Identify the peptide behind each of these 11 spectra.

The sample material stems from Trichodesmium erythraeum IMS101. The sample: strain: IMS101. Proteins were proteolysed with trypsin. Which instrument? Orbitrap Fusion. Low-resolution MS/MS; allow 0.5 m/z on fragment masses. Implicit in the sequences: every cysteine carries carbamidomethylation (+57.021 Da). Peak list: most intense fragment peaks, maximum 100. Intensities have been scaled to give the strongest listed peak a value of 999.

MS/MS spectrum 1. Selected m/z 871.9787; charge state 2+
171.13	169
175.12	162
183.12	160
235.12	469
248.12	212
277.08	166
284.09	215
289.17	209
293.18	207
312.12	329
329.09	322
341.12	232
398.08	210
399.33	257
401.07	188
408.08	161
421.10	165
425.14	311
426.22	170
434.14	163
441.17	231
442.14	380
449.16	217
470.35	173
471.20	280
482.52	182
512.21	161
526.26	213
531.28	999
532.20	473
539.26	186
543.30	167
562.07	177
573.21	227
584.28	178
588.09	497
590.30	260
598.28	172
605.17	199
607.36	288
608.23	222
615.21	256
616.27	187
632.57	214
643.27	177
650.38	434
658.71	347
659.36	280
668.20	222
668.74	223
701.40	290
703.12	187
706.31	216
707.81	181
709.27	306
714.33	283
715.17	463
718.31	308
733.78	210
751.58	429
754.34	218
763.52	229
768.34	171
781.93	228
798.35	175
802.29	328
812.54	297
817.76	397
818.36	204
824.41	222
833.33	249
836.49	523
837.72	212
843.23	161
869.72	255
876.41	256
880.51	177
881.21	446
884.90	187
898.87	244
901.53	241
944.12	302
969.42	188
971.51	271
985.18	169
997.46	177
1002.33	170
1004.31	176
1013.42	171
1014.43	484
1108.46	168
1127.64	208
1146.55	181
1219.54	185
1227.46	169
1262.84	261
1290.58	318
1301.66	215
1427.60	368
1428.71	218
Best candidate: FAPHYLLELKPGETK (secure)
Peak annotations: 248.12 y2, 434.14 y4, 531.28 y5, 659.36 y6, 901.53 y8, 1014.43 y9, 1127.64 y10, 1290.58 y11, 1427.60 y12, 714.33 y12(2+), 798.35 y14(2+), 971.51 b8, 997.46 y9-NH3, 824.41 b7-H2O, 425.14 a4, 532.20 y5 isotope, 1428.71 y12 isotope

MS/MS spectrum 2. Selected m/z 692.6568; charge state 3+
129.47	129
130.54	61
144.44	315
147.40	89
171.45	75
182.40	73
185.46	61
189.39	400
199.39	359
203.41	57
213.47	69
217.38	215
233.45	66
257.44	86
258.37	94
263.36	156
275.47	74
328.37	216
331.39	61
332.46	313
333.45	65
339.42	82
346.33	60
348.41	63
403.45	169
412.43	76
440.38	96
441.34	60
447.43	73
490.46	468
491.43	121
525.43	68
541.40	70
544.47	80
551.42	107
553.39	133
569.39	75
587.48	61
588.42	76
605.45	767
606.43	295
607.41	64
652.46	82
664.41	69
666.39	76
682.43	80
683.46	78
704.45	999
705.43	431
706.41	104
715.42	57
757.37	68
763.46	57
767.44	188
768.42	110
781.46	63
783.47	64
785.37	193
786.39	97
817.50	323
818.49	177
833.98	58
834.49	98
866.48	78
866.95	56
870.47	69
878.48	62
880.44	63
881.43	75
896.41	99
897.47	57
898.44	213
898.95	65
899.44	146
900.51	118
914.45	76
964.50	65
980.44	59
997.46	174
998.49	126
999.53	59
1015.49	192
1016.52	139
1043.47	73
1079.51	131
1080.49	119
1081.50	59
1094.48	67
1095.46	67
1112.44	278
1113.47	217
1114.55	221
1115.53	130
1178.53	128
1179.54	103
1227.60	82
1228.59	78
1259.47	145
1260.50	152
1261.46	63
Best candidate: DTETSNHLVDM[Oxidation]IVDSAGQK (secure)
Peak annotations: 147.40 y1, 332.46 y3, 403.45 y4, 490.46 y5, 605.45 y6, 704.45 y7, 817.50 y8, 964.50 y9, 1079.51 y10, 1178.53 y11, 346.33 b3, 447.43 b4, 785.37 b7, 898.44 b8, 997.46 b9, 1112.44 b10, 1259.47 b11, 588.42 y6-NH3, 767.44 b7-H2O, 880.44 b8-H2O, 881.43 b8-NH3, 189.39 a2, 491.43 y5 isotope, 606.43 y6 isotope, 705.43 y7 isotope, 768.42 b7-H2O isotope, 786.39 b7 isotope, 818.49 y8 isotope, 998.49 b9 isotope, 1113.47 b10 isotope, 1179.54 y11 isotope

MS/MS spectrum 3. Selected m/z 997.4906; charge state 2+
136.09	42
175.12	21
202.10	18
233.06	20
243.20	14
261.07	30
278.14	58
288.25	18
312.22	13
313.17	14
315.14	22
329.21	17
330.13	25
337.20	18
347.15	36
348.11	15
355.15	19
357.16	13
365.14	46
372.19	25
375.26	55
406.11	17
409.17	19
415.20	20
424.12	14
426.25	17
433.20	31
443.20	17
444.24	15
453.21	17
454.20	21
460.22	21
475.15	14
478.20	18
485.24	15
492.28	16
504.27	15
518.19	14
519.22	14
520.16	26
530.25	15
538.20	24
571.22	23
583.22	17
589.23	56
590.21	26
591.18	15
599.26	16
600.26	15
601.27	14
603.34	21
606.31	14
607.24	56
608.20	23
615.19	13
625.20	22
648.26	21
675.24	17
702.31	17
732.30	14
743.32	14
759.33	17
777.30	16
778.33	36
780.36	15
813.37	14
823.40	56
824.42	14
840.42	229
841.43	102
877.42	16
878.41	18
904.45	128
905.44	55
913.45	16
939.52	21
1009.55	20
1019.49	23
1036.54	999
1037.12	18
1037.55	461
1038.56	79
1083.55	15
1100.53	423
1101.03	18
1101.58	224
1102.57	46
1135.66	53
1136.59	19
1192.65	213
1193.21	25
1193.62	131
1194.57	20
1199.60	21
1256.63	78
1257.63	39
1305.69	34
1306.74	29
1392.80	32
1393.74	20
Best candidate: EMYNSLGVPVPGM[Oxidation]VESIR (secure)
Peak annotations: 175.12 y1, 375.26 y3, 603.34 y5, 904.45 y8, 1100.53 y10, 1199.60 y11, 1256.63 y12, 261.07 b2, 538.20 b4, 625.20 b5, 520.16 b4-H2O, 607.24 b5-H2O, 778.33 b7-NH3, 136.09 immonium Y, 905.44 y8 isotope, 1257.63 y12 isotope

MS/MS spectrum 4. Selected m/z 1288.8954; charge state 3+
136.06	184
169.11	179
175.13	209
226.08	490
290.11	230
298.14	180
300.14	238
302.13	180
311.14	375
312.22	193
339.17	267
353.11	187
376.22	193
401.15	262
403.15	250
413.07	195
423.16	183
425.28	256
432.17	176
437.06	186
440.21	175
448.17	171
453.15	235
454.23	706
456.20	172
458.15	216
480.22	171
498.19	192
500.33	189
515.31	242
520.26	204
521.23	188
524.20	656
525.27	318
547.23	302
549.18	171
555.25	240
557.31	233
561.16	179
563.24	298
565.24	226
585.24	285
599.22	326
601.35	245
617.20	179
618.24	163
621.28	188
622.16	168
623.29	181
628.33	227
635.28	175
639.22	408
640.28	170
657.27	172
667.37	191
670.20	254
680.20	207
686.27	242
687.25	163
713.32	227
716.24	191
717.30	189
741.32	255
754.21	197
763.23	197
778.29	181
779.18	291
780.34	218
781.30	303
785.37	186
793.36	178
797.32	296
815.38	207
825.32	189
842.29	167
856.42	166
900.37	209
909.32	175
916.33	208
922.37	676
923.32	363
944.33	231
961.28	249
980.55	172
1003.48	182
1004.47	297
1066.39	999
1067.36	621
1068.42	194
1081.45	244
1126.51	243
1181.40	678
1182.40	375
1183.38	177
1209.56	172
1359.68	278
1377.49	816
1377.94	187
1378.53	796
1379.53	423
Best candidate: YTNNASYFPGFTPQIDMFYETPVDGSPADDSFDR (probable)
Peak annotations: 175.13 y1, 290.11 y2, 437.06 y3, 524.20 y4, 639.22 y5, 754.21 y6, 825.32 y7, 922.37 y8, 1066.39 y10, 1181.40 y11, 1377.49 y13, 961.28 b8, 944.33 b8-NH3, 136.06 immonium Y, 640.28 y5 isotope, 923.32 y8 isotope, 1067.36 y10 isotope, 1182.40 y11 isotope

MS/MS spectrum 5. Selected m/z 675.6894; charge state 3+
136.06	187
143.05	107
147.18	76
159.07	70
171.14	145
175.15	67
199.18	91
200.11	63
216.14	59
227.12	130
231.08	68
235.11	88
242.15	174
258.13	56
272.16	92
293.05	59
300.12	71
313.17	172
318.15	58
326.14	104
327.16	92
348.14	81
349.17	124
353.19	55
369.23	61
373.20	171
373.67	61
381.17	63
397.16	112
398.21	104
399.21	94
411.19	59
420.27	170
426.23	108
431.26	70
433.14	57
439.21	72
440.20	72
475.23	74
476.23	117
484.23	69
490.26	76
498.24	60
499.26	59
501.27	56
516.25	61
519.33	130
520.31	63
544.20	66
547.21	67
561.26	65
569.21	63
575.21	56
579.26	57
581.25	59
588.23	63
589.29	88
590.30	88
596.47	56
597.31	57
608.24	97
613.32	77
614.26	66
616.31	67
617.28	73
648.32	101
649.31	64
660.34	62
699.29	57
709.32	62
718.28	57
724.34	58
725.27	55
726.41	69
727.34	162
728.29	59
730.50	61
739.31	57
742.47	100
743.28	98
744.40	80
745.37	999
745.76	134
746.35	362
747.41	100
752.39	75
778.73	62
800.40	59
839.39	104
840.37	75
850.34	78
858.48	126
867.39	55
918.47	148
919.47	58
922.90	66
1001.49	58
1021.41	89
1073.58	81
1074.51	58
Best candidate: GLAALYAYESQIPEVATTK (secure)
Peak annotations: 147.18 y1, 349.17 y3, 420.27 y4, 519.33 y5, 648.32 y6, 745.37 y7, 373.20 y7(2+), 858.48 y8, 1073.58 y10, 800.40 y14(2+), 171.14 b2, 242.15 b3, 313.17 b4, 426.23 b5, 589.29 b6, 660.34 b7, 839.39 b16(2+), 231.08 y2-NH3, 501.27 y5-H2O, 727.34 y7-H2O, 143.05 a2, 136.06 immonium Y, 728.29 y7-H2O isotope, 1074.51 y10 isotope

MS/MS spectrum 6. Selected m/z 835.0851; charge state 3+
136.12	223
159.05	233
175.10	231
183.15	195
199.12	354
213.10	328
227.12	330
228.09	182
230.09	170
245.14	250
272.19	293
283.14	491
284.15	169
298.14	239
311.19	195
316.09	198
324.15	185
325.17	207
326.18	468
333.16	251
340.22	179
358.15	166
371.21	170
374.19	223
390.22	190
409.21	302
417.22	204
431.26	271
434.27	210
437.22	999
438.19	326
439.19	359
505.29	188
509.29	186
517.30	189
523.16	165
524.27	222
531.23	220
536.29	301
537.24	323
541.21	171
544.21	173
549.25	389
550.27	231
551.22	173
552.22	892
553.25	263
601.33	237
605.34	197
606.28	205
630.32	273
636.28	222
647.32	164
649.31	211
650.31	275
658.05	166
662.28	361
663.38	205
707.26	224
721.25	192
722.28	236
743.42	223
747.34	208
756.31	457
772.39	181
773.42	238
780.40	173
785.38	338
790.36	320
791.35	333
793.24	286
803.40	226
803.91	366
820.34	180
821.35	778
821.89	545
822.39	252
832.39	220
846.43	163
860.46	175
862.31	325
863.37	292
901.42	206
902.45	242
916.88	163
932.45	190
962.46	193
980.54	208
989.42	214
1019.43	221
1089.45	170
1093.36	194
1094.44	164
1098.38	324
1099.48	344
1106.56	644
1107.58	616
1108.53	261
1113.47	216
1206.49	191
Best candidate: YFPEPDIPPIEVSTQQLDTWK (secure)
Peak annotations: 333.16 y2, 434.27 y3, 549.25 y4, 662.28 y5, 790.36 y6, 1019.43 y8, 1106.56 y9, 821.35 y14(2+), 311.19 b2, 537.24 b4, 862.31 b7, 316.09 y2-NH3, 417.22 y3-NH3, 531.23 y4-H2O, 772.39 y6-H2O, 901.42 y7-NH3, 1089.45 y9-NH3, 283.14 a2, 606.28 a5, 721.25 a6, 159.05 immonium W, 663.38 y5 isotope

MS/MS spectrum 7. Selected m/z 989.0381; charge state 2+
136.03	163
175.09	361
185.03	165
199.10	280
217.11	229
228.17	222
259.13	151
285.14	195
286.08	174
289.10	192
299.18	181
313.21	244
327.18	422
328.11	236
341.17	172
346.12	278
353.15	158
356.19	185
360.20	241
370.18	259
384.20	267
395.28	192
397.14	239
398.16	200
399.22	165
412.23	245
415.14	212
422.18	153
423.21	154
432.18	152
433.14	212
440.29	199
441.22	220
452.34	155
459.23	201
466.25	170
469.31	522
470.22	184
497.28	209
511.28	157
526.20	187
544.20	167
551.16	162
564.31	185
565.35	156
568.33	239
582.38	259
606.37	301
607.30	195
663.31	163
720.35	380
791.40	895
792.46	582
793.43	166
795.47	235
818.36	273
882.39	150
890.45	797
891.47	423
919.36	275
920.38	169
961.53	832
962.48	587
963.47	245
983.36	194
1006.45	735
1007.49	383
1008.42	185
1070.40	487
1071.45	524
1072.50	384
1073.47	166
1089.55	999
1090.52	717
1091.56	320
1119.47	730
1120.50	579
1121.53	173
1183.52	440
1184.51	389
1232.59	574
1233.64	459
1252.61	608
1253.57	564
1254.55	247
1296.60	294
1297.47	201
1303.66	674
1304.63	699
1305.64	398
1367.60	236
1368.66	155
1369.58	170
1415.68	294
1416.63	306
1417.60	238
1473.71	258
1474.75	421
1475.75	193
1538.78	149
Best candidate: VLGGIGIAIISTSSGIM[Oxidation]TDR (probable)
Peak annotations: 175.09 y1, 795.47 y7, 882.39 y8, 983.36 y9, 1070.40 y10, 1183.52 y11, 1296.60 y12, 1367.60 y13, 327.18 b4, 440.29 b5, 497.28 b6, 422.18 b5-H2O, 663.31 b8-H2O, 185.03 a2, 299.18 a4, 412.23 a5, 469.31 a6, 582.38 a7, 1184.51 y11 isotope, 1297.47 y12 isotope, 1368.66 y13 isotope

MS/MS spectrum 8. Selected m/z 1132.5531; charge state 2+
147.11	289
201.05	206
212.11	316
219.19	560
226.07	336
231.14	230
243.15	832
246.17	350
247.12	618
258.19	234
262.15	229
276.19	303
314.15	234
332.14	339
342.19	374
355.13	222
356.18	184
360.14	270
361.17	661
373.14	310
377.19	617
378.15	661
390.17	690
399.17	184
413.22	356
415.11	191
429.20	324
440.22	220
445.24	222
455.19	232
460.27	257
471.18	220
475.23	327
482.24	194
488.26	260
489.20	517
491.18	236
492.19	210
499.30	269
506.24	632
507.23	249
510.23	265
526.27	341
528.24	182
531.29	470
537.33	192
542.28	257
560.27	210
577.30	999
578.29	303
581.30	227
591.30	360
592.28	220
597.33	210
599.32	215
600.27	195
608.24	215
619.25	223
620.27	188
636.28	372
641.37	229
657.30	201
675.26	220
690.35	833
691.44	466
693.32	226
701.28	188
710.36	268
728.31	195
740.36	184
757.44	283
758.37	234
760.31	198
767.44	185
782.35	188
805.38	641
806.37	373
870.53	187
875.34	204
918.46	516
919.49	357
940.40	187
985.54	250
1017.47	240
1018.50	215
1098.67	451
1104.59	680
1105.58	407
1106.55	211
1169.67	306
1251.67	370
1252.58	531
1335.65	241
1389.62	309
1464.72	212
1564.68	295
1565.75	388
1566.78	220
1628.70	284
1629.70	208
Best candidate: VFNQFTEM[Oxidation]FSVLDLAEMVK (secure)
Peak annotations: 147.11 y1, 246.17 y2, 377.19 y3, 506.24 y4, 577.30 y5, 690.35 y6, 805.38 y7, 918.46 y8, 1017.47 y9, 1104.59 y10, 1251.67 y11, 1628.70 y14, 247.12 b2, 361.17 b3, 489.20 b4, 636.28 b5, 360.14 y3-NH3, 488.26 y4-H2O, 560.27 y5-NH3, 471.18 b4-H2O, 619.25 b5-NH3, 219.19 a2, 608.24 a5, 507.23 y4 isotope, 578.29 y5 isotope, 691.44 y6 isotope, 806.37 y7 isotope, 919.49 y8 isotope, 1105.58 y10 isotope, 1629.70 y14 isotope

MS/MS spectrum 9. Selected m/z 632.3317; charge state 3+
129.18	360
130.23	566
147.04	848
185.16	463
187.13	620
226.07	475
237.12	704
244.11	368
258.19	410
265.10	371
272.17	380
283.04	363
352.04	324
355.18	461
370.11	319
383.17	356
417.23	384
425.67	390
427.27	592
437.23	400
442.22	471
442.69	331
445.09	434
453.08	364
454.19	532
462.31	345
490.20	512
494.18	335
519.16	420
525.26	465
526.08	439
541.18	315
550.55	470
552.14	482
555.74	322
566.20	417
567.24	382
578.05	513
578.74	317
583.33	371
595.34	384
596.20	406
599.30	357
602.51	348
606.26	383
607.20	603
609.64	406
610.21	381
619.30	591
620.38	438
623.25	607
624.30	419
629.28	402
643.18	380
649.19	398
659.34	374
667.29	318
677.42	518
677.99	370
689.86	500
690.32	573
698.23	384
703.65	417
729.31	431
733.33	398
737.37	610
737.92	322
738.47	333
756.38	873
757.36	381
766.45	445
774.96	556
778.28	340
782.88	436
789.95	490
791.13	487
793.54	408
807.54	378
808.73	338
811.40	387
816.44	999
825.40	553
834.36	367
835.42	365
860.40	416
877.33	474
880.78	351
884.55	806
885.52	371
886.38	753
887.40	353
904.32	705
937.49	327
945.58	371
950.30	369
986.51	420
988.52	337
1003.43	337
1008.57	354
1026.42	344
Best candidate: AASTGHLVMGTLHTNSAVK (secure)
Peak annotations: 147.04 y1, 619.30 y6, 756.38 y7, 629.28 y12(2+), 782.88 y15(2+), 525.26 b6, 737.37 b8, 1026.42 b11, 789.95 b16(2+), 825.40 b17(2+), 757.36 y7 isotope

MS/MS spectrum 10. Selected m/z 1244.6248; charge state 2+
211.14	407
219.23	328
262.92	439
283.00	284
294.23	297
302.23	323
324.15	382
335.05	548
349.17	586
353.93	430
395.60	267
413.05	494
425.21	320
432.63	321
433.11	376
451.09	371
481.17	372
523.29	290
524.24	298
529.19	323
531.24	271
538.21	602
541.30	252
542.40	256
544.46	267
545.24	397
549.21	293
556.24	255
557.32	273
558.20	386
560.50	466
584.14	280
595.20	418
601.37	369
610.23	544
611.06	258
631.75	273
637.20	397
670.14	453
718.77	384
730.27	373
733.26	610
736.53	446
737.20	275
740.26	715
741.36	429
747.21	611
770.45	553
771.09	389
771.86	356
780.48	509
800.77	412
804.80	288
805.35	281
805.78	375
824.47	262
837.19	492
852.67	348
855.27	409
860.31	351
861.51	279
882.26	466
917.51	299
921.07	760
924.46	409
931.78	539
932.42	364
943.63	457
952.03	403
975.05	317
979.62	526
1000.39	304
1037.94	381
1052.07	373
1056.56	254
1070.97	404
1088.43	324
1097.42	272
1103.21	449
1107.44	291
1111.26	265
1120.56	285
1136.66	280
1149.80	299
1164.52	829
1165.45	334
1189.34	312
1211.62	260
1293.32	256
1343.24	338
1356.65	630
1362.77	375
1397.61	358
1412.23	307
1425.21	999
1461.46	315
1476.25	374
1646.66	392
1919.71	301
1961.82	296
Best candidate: ELVAAPANSCTPITMAETAQTLAK (probable)
Peak annotations: 932.42 y9, 1164.52 y11, 413.05 b4, 1211.62 b12, 324.15 b3-H2O, 1097.42 b11-NH3, 1165.45 y11 isotope

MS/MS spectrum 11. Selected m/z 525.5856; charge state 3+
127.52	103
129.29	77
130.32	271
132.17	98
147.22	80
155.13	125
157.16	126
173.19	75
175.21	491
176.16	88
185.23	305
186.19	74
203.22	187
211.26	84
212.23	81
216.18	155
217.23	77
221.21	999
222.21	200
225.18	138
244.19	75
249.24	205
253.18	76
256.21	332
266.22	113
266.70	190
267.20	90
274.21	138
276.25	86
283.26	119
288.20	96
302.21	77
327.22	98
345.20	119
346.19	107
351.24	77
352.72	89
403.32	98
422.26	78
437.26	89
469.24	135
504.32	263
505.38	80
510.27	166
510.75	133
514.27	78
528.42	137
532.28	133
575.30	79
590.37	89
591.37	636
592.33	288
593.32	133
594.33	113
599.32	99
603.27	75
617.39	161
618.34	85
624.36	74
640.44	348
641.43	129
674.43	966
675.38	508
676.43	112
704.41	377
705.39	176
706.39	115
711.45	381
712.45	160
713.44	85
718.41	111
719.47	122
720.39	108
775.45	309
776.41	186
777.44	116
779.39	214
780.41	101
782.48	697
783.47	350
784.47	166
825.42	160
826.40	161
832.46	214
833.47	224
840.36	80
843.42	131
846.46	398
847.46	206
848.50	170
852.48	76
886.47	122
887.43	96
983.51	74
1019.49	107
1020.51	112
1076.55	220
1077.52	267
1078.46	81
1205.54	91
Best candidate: SHGIHAEPM[Oxidation]TFGFK (probable)
Peak annotations: 147.22 y1, 351.24 y3, 599.32 y5, 843.42 y7, 422.26 y7(2+), 225.18 b2, 532.28 b5, 266.70 b5(2+), 603.27 b6, 302.21 b6(2+), 1077.52 b10, 514.27 b5-H2O, 575.30 a6, 1078.46 b10 isotope